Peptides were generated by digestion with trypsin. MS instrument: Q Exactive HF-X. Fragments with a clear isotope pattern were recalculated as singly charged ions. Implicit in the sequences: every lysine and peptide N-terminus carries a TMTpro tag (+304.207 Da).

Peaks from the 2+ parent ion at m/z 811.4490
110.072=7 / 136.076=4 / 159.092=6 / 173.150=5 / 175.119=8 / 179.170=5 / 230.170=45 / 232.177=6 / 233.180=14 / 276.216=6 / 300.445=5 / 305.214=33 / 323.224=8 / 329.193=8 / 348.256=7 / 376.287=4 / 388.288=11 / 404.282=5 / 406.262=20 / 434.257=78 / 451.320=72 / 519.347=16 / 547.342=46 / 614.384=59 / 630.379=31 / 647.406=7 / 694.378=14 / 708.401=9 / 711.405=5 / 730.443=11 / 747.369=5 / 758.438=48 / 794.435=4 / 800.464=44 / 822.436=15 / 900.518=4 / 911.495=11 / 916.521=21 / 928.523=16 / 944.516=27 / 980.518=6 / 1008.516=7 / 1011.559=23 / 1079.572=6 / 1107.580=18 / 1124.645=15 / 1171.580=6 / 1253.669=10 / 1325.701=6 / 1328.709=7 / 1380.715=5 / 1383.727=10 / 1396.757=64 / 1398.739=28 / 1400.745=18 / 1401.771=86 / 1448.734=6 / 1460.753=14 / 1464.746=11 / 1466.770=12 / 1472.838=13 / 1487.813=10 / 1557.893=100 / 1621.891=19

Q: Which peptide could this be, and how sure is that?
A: ELM(ox)QWYK - 99%

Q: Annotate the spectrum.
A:
* 434.257 = b1
* 451.320 = y1
* 614.384 = y2
* 758.438 = b4-CH4SO
* 547.342 = b2
* 800.464 = y3
* 305.214 = cleaved tag
* 630.379 = b3-CH4SO
* 944.516 = b5-CH4SO
* 1011.559 = y5-CH4SO
* 406.262 = a1
* 1621.891 = precursor
* 1107.580 = b6-CH4SO
* 519.347 = a2
* 928.523 = y4
* 1124.645 = y6-CH4SO
* 822.436 = b4
* 694.378 = b3
* 911.495 = y4-NH3
* 1008.516 = b5
* 159.092 = imm W
* 1171.580 = b6
* 980.518 = a5
* 136.076 = imm Y

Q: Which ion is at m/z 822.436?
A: The identity of the m/z 822.436 peak is b4: the first 4 residues (ELMQ), charge 1+.

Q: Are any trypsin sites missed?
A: No site was missed.

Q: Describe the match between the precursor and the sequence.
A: Error in ppm: +0.2 (calculated m/z 811.4488).

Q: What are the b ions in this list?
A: b1, b2, b3, b4, b5 and b6.